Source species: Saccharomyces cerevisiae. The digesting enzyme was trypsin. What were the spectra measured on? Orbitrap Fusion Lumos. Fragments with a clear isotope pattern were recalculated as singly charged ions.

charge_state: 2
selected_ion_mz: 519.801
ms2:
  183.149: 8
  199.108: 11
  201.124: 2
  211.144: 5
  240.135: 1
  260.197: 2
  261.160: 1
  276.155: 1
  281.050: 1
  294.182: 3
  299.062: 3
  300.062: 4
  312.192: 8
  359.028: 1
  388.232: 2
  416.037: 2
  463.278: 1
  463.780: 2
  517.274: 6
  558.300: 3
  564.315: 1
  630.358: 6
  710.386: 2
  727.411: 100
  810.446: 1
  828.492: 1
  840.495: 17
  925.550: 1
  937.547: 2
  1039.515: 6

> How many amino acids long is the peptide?
9 residues.

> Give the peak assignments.
y3 +NVR = 388.232, y4 +E = 517.274, y5 +I = 630.358, y6 +P = 727.411, y7 +L = 840.495, y8 +P = 937.547, b2 +TP = 199.108, b3 +L = 312.192, y6-NH3 = 710.386, b3-H2O = 294.182, int. PL-CO = 183.149, int. PL = 211.144

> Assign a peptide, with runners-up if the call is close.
{"TPLPIENVR": "near certain, 99%"}